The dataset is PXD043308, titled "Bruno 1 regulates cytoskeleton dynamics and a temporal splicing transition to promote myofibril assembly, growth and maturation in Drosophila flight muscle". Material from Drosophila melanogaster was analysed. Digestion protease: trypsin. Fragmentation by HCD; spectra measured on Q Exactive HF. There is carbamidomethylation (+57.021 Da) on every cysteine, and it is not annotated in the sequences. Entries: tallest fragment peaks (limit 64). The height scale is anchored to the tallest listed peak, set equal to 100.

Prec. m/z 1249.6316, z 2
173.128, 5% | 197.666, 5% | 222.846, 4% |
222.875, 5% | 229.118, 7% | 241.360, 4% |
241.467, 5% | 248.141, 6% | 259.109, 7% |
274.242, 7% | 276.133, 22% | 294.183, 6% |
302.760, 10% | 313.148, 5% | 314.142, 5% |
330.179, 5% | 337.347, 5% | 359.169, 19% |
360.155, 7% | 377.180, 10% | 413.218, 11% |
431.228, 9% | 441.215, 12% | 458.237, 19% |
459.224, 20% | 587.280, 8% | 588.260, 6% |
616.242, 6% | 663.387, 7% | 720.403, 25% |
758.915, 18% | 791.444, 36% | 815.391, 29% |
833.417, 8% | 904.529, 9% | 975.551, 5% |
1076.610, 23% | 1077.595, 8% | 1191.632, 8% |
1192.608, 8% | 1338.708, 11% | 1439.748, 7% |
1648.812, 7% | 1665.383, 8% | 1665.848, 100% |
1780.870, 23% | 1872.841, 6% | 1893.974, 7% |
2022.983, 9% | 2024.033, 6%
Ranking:
1) QFTVELDPETFDTAIAGGNVFVK: 99%
Formula: C114H172N26O37 | Calculated monoisotopic mass: 2497.2377 Da | Explained intensity: 73% | Backbone bonds with an ion: 15 of 22 | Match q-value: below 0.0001 | Protein: Thioredoxin domain-containing protein 5 homolog (prtp, Q9VYV3) | Protein positions: 37-59 | Organism: Drosophila melanogaster | Stretches of unproven order: Q1-F2, P8-E9, G18-K23
Labelled peaks: 229.118 int VE; 248.141 a2; 259.109 b2-NH3; 276.133 b2; 359.169 b3-H2O; 360.155 b3-NH3; 377.180 b3; 458.237 b4-H2O; 459.224 b4-NH3; 587.280 b5-H2O; 588.260 b5-NH3; 663.387 y6; 720.403 y7; 791.444 y8; 815.391 b7-H2O; 833.417 b7; 904.529 y9; 975.551 y10; 1076.610 y11; 1191.632 y12; 1338.708 y13; 1439.748 y14; 1648.812 y16-NH3; 1665.848 y16; 1780.870 y17; 1893.974 y18; 2022.983 y19